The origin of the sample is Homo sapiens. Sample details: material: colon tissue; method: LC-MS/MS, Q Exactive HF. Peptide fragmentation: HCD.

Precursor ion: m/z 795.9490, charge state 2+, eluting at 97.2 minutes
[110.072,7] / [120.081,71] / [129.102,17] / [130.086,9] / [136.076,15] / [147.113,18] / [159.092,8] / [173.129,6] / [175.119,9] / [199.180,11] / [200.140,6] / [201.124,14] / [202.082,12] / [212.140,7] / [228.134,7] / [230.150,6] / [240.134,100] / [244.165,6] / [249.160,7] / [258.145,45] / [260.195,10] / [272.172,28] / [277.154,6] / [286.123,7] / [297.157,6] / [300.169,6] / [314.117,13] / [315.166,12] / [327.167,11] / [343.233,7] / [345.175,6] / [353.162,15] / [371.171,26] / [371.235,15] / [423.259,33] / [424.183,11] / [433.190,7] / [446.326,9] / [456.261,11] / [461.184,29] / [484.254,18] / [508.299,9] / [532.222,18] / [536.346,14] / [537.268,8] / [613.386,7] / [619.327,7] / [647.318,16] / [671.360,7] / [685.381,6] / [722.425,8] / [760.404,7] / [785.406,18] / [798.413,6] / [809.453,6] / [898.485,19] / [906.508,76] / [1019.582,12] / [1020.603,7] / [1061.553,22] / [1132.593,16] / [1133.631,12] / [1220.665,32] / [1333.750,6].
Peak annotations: 129.102 = y1-18, 130.086 = y1-17, 136.076 = immonium Y, 147.113 = y1, 159.092 = immonium W, 173.129 = int(SI-28), 200.140 = int(NL-28), 201.124 = int(SI), 202.082 = int(SN), 228.134 = int(NL), 230.150 = a3, 240.134 = b3-18, 249.160 = int(IY-28), 258.145 = b3, 260.195 = y2, 277.154 = int(IY), 297.157 = int(ISN-18), 300.169 = int(WI), 315.166 = int(ISN), 343.233 = a4, 353.162 = int(PSW-18), 371.171 = int(PSW), 371.235 = b4, 423.259 = y3, 484.254 = int(LPSW), 536.346 = y4, 647.318 = int(PSWIY), 685.381 = b7, 722.425 = y5, 760.404 = int(PSWIYL), 809.453 = y6, 906.508 = y7, 1019.582 = y8, 1133.631 = y9, 1220.665 = y10, 1333.750 = y11
Peptide call: GSIISNLPSWIYLK [high]
Mods: none | Elemental formula: C76H119N17O20 | Theoretical neutral mass: 1589.8817 Da | Backbone bonds with an ion: 11 of 13 | Protein's organism: Homo sapiens | Neutral mass: 1589.883 Da